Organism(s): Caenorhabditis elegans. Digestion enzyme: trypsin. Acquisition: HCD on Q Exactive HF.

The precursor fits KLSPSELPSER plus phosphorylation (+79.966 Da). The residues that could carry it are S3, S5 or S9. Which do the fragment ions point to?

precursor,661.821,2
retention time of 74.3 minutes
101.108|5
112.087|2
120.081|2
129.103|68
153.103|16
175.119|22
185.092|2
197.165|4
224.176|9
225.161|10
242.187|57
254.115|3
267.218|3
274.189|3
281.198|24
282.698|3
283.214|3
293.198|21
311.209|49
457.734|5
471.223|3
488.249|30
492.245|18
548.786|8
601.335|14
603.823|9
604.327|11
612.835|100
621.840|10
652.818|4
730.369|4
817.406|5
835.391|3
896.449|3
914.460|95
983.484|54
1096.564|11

With the modification at S3, the peptide reads KLS[Phospho]PSELPSER. Placement on S3 fits y(8)++ at 457.734, y(7) at 817.406 and y(8) at 914.460; placement on S5 does not. Fits S3, not S9: y(4) at 488.249, y(5) at 601.335 and y(8) at 914.460.

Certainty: very high, 99%
Explained peaks: y(1) (175.119), y(4) (488.249), y(5) (601.335), y(6) (730.369), y(7) (817.406), y(8) (914.460), y(8)++ (457.734), b(2) (242.187), b(7) (835.391), y(4)-NH3 (471.223), y(8)-H2O (896.449), y(9)-H3PO4 (983.484), y(9)-H3PO4++ (492.245), y(10)-H3PO4 (1096.564), y(10)-H3PO4++ (548.786), b(2)-H2O (224.176), b(2)-NH3 (225.161), b(3)-H3PO4 (311.209), a(1) (101.108), precursor-H3PO4++ (612.835), precursor-H2O++ (652.818), internal PS (185.092), imm(R-NH3) (112.087)